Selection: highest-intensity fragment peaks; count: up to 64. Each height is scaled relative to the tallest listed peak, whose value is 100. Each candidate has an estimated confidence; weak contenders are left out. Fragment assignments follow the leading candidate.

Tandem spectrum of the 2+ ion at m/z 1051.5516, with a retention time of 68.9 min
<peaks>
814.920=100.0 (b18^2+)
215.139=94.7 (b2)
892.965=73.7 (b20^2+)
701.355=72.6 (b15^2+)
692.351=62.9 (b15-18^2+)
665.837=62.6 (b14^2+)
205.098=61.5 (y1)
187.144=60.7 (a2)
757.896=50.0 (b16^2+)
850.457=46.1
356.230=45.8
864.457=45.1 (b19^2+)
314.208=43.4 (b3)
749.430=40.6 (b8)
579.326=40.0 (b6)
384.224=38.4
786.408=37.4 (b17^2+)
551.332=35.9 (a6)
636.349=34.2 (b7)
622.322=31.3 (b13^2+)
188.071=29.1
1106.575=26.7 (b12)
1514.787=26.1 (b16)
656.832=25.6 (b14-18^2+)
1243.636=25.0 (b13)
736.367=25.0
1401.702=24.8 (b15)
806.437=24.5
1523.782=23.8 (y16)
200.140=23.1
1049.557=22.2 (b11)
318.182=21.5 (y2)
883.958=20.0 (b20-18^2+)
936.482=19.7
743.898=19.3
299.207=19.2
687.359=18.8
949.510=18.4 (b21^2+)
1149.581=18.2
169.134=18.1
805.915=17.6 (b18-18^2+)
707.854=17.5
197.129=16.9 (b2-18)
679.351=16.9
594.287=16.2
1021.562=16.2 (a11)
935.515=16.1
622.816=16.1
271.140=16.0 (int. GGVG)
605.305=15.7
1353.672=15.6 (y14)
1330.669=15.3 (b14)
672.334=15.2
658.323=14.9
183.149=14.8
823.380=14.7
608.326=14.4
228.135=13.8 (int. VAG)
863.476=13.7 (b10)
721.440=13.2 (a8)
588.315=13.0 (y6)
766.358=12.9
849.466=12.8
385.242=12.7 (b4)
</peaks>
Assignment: TLVAGHGLGGWGHSALGGVGLW
Estimated confidence: 99%
Calculated mass: 2101.0857 Da | Mass error: +1.4 ppm | Intensity explained: 71% | Bond coverage: 18 of 21 | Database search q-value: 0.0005 | Organism: Hermetia illucens | Stretches of unproven order: T1-L2, G5-H6

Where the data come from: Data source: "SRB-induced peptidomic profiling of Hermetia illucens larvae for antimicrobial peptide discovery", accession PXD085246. Sample from Hermetia illucens. Recorded for this sample: material: whole larvae; time: fifth-instar larvae, 24 h after challenge; treatment: untreated control; extract: 8 M urea lysate, ultrafiltration filtrate (peptides). Enzyme: none (no digestion step). Fragmentation by HCD; spectra measured on Q Exactive HF-X.